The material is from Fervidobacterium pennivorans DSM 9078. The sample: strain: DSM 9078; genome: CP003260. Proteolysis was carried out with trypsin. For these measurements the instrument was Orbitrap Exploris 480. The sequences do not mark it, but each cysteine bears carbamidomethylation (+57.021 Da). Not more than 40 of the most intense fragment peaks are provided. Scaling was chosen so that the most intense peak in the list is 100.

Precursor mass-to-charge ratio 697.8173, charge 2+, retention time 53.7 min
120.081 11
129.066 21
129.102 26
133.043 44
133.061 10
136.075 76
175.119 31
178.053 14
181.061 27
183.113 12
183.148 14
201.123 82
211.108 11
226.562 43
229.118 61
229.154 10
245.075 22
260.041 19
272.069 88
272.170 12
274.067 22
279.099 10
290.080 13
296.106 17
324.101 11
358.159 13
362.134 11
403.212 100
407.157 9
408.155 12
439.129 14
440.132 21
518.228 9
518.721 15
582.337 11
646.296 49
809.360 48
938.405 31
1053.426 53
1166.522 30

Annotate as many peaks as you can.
[(175.119, "y1 +R"), (403.212, "y3 +PM"), (646.296, "y6 +GAD"), (809.360, "y7 +Y"), (938.405, "y8 +E"), (1053.426, "y9 +D"), (1166.522, "y10 +I"), (229.118, "b2 +EV"), (211.108, "b2-H2O"), (201.123, "a2"), (129.066, "internal GA"), (245.075, "internal DE"), (358.159, "internal IDE"), (407.157, "internal YGAD"), (136.075, "Imm-Y")]

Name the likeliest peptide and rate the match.
EVIDEYGADPMR
How sure: 99%

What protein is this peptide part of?
Valine--tRNA ligase (valS, H9UBI1), residues 534 to 545.